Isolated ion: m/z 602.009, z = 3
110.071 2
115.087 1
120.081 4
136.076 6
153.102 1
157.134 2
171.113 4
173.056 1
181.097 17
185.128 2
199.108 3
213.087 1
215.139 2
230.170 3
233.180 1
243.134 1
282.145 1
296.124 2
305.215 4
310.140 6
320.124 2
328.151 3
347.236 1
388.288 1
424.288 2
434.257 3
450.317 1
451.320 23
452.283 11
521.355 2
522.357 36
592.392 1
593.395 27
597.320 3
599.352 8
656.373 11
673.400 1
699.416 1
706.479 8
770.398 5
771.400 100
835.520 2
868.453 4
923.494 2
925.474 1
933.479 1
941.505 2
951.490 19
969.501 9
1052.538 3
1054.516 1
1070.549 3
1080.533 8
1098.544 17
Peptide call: [TMTpro]-FFGDPTELAAK[TMTpro] (99%)
Elemental formula: C72[13C]14H132N14[15N]4O23; Calculated mass: 1803.0064 Da; Explained intensity: 88%; Cleavages seen: 10 of 10; Neutral mass: 1803.005 Da
Fragment ions: 451.320 y1; 522.357 y2; 593.395 y3; 706.479 y4; 835.520 y5; 452.283 b1; 599.352 b2; 656.373 b3; 771.400 b4; 868.453 b5; 969.501 b6; 1098.544 b7; 951.490 b6-H2O; 1080.533 b7-H2O; 424.288 a1; 941.505 a6; 1070.549 a7; 157.134 internal-LA-CO; 171.113 internal-PT-CO; 173.056 internal-GD; 181.097 internal-PT-H2O; 185.128 internal-LA; 199.108 internal-PT; 213.087 internal-DP; 215.139 internal-EL-CO; 243.134 internal-EL; 310.140 internal-PTE-H2O; 320.124 internal-FGD; 328.151 internal-PTE; 120.081 imm. F; 305.215 intact tag

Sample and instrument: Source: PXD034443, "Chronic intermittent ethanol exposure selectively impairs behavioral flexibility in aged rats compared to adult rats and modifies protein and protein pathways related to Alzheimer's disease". Organism of origin: Rattus norvegicus. Experimental condition: material: hippocampus; time: young adult (8 weeks old at start); tmt mix: ethanol gavage and water gavage rats; fraction: 10. Protein cleavage by trypsin. These spectra were measured on Q Exactive HF.